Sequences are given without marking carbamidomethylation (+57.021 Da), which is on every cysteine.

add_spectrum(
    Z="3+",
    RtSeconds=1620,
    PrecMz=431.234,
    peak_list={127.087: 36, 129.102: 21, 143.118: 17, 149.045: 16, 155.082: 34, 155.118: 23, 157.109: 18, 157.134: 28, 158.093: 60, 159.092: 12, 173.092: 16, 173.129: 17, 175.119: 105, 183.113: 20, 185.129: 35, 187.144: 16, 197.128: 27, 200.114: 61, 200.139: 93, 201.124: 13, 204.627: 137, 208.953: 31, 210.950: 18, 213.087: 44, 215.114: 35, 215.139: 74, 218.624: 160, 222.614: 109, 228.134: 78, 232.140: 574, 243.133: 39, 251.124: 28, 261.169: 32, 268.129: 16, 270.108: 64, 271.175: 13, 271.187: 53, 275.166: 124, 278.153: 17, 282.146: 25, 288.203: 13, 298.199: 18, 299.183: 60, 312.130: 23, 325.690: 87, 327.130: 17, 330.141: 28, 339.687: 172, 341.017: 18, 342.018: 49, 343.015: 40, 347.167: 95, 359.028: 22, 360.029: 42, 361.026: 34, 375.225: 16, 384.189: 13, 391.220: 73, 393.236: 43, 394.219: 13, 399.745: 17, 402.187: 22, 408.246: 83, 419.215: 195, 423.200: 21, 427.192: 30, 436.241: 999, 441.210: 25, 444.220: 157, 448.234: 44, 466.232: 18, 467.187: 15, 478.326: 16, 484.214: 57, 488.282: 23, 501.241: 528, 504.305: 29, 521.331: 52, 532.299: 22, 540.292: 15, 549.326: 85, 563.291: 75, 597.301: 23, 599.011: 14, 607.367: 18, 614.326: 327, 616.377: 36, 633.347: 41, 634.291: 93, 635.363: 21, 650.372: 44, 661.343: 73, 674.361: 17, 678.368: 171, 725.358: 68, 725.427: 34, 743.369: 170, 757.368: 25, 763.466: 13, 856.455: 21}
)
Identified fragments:
internal GP-CO: 127.087
internal GP: 155.082
y1-H2O: 157.109
y1-NH3: 158.093
y1: 175.119
b1: 200.114
internal PD: 213.087
y2-NH3: 215.114
internal IE-CO: 215.139
b3^2: 218.624
y4^2: 222.614
y2: 232.140
internal IE: 243.133
y5^2: 251.124
internal GPD: 270.108
a2: 271.187
b4^2: 275.166
b2: 299.183
internal GPDG: 327.130
y3-NH3: 330.141
b5^2: 339.687
y3: 347.167
a3: 408.246
b3-NH3: 419.215
y4-NH3: 427.192
b3: 436.241
y4: 444.220
y5-NH3: 484.214
y5: 501.241
a4: 521.331
b4-NH3: 532.299
b4: 549.326
y6-NH3: 597.301
y6: 614.326
a5: 650.372
b5-NH3: 661.343
b5: 678.368
y7-H2O: 725.358
y7: 743.369
y8: 856.455
Ranked matches:
* [Carbamyl]-RVHIEIGPDGR, confident
Chemical formula: C54H90N20O17
Explained intensity: 73%
Bond coverage: 10 of 10
Measured neutral mass: 1290.680 Da
Residues the ladder does not order: none

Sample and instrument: Sampled organism(s): Homo sapiens. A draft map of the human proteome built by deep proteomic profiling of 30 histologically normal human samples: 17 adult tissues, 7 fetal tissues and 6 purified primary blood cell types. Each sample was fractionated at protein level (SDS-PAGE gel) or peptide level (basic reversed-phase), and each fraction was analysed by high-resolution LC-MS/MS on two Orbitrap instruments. Conditions of this sample: clinical group: histologically normal; time: adult; material: monocytes; extract: basic reversed-phase peptide fractionation; method: basic reversed-phase fractionation, LTQ Orbitrap Elite; fraction: 19. The fragmentation method was HCD.